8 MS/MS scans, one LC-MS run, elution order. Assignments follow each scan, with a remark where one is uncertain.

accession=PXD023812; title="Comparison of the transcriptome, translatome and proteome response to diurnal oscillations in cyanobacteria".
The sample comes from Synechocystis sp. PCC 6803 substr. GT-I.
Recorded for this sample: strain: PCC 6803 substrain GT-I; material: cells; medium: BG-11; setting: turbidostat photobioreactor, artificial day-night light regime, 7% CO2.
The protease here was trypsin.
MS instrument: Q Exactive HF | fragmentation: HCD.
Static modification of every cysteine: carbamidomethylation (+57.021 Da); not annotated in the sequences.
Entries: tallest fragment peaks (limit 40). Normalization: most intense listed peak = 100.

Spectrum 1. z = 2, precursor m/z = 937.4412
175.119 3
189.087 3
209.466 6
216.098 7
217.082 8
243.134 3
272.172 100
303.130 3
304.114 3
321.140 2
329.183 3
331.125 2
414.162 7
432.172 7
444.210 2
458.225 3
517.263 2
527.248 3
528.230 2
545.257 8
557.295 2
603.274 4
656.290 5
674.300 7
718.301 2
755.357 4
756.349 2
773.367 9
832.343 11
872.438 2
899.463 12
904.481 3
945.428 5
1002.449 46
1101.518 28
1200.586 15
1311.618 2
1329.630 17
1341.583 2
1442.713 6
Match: TDSQLEVVGINDTS(fo)DPR (weak); TDSQLEVVGINDT(fo)SDPR (very weak)
The doubt is over which residue is modified.
Fragment annotation for the first candidate:
y1 175.119
y2 272.172
y5 603.274
y6 718.301
y7 832.343
y8 945.428
y9 1002.449
y10 1101.518
y11 1200.586
y12 1329.630
y13 1442.713
b2 217.082
b3 304.114
b4 432.172
b5 545.257
b6 674.300
b7 773.367
b8 872.438
y12-H2O 1311.618
b4-H2O 414.162
b5-H2O 527.248
b5-NH3 528.230
b6-H2O 656.290
b7-H2O 755.357
a2 189.087
a5 517.263
int. SQ 216.098
int. LE 243.134
int. SQL 329.183
int. DSQ 331.125
int. DSQL 444.210
int. SQLE 458.225

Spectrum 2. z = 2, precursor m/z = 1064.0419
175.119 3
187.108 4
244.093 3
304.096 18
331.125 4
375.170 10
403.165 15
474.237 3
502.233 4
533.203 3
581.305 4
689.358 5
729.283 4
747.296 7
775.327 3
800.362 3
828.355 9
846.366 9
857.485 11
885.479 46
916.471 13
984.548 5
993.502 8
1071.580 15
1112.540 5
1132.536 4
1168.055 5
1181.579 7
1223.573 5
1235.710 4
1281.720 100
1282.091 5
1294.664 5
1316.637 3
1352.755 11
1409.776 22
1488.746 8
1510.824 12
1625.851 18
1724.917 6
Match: GMDVVDTGAPISVPVGT(fo)GTLGR (weak); GMDVVDTGAPISVPVGTGT(fo)LGR (weak)
The doubt is over which residue is modified.
Fragment annotation for the first candidate:
y1 175.119
y7 689.358
y9 885.479
y10 984.548
y11 1071.580
y13 1281.720
y14 1352.755
y15 1409.776
y16 1510.824
y17 1625.851
y18 1724.917
b3 304.096
b4 403.165
b5 502.233
b8 775.327
b9 846.366
b9-H2O 828.355
a4 375.170
a5 474.237
int. SV 187.108
int. GT(fo)G 244.093

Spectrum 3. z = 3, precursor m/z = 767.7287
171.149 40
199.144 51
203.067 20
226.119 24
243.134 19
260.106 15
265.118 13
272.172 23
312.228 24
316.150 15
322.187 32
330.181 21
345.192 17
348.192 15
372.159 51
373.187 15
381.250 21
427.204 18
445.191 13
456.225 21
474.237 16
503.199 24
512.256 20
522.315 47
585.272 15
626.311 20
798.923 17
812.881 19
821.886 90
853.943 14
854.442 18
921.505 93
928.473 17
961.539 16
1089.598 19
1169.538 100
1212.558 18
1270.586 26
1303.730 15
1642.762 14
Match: VVLFSLPGAFTPTCSSN(deam)HLPR (strong)
Modified residues: deamidation on N17; Matched intensity: 51%; Order not shown by the fragments: F4-L6, P7-F10, P12-N17, H18-L19, P20-R21
Fragment annotation:
y2 272.172
y4 522.315
y10 1169.538
y10++ 585.272
y11 1270.586
y15 1642.762
y15++ 821.886
b2 199.144
b3 312.228
y15-H2O++ 812.881
a2 171.149
int. SN(deam) 203.067
int. PGA 226.119
int. LFS-H2O 330.181
int. LFS 348.192
int. PGAF 373.187
int. PGAFT 474.237

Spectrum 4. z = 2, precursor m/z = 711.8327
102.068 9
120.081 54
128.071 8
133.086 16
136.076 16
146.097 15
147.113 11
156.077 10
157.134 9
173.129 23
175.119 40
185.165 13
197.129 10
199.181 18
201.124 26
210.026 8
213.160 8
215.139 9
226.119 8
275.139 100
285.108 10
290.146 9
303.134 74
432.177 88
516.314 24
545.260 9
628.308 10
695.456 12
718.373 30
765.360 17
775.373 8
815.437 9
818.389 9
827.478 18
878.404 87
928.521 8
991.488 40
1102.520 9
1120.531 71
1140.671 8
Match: (+26)-FEEICSDLIDR (strong)
Modified residues: an acetaldehyde adduct on the N-terminus; Matched intensity: 68%; Order not shown by the fragments: F1-E2, S6-D7
Fragment annotation:
y1 175.119
y2 290.146
y4 516.314
y6 718.373
y7 878.404
y8 991.488
y9 1120.531
b2 303.134
b3 432.177
b4 545.260
y9-H2O 1102.520
a1 146.097
a2 275.139
Imm-F 120.081

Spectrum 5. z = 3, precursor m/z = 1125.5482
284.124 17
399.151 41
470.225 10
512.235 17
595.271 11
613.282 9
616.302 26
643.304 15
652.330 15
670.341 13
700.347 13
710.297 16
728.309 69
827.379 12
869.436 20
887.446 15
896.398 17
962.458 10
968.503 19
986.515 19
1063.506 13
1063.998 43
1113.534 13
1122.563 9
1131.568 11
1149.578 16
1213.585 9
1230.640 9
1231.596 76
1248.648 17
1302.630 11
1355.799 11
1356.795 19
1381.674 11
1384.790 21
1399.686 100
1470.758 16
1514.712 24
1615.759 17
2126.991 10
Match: EGSITSIQAVYVPADDLTDPAPATTFAHLDGTT (strong)
Modified residues: none; Matched intensity: 74%; Order not shown by the fragments: E1-A9, P13-L17, P22-A23, T25-A27, H28-T33
Fragment annotation:
y6 643.304
y9 962.458
y10 1063.506
y12 1231.596
y12++ 616.302
y13 1302.630
y14 1399.686
y14++ 700.347
y15 1514.712
y16 1615.759
y21 2126.991
y21++ 1063.998
y22++ 1113.534
b9 887.446
b10 986.515
b11 1149.578
b12 1248.648
y12-H2O 1213.585
y14-H2O 1381.674
b5-H2O 470.225
b7-H2O 670.341
b9-H2O 869.436
b10-H2O 968.503
b11-H2O 1131.568
b12-H2O 1230.640
int. PAD 284.124
int. PADD 399.151
int. PADDL 512.235
int. PADDLT 613.282

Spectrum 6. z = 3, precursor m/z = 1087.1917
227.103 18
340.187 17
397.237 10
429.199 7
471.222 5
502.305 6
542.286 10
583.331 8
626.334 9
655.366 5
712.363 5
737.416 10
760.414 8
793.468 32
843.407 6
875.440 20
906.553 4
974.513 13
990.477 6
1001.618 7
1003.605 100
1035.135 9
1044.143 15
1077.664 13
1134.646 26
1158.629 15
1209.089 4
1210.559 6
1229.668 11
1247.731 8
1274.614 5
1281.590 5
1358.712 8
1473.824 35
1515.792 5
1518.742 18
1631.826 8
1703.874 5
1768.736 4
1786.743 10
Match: IGAGDQGLMFGYACN(deam)ETPELMPLPISLAHR (strong)
Modified residues: deamidation on N15; Matched intensity: 63%; Order not shown by the fragments: I1-L8, G11-Y12, C14-T17, P18-E19, P24-I25, S26-R30
Fragment annotation:
y5 583.331
y7 793.468
y7++ 397.237
y8 906.553
y9 1003.605
y9++ 502.305
y10 1134.646
y11 1247.731
y13 1473.824
y13++ 737.416
y21++ 1209.089
y22++ 1274.614
b8 712.363
b9 843.407
b10 990.477
b12 1210.559
b13 1281.590
b17 1786.743
b17-H2O 1768.736
int. PE 227.103
int. PEL 340.187

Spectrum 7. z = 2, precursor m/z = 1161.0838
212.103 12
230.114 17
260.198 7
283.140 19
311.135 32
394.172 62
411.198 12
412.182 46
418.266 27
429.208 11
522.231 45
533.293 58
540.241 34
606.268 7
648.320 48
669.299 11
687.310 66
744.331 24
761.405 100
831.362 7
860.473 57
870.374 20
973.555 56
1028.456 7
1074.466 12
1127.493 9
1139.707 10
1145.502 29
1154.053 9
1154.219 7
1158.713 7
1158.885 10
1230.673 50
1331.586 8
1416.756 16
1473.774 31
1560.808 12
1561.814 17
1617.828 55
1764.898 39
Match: QAGATQFGSGWAWLVLDN(deam)GTLK (very strong)
Modified residues: deamidation on N18; Matched intensity: 80%; Order not shown by the fragments: Q1-T5, A12-W13, G19-T20, L21-K22
Fragment annotation:
y2 260.198
y4 418.266
y5 533.293
y6 648.320
y7 761.405
y8 860.473
y9 973.555
y11 1230.673
y12 1416.756
y13 1473.774
y14 1560.808
y15 1617.828
y16 1764.898
b5 429.208
b4-NH3 311.135
b5-H2O 411.198
b5-NH3 412.182
b6-NH3 540.241
b7-NH3 687.310
b8-NH3 744.331
b9-NH3 831.362
b11-NH3 1074.466
b12-NH3 1145.502
b13-NH3 1331.586
int. TQ-H2O 212.103
int. TQ 230.114
y14 M+1 1561.814

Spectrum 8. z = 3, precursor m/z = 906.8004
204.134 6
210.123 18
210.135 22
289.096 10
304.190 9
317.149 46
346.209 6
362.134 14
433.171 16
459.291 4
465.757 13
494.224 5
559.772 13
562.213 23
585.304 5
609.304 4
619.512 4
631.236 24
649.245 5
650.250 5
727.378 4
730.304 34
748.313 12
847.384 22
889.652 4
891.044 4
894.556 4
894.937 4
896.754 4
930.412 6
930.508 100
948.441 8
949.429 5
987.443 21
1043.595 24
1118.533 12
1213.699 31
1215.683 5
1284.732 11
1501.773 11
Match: (+26)-YGDAESVVTGIVGCAGLLPTMAAIAAGK (strong)
Modified residues: an acetaldehyde adduct on the N-terminus; Matched intensity: 71%; Order not shown by the fragments: Y1-D3, T9-I11, G13-C14, G16-L17, P19-A23, G27-K28
Fragment annotation:
y2 204.134
y4 346.209
y5 459.291
y10 930.508
y10++ 465.757
y11 1043.595
y13 1213.699
y14 1284.732
y16 1501.773
b3 362.134
b4 433.171
b5 562.213
b6 649.245
b7 748.313
b8 847.384
b11 1118.533
b6-H2O 631.236
b7-H2O 730.304
b9-H2O 930.412
b10-H2O 987.443
int. GCA 289.096
int. PTMAAI 585.304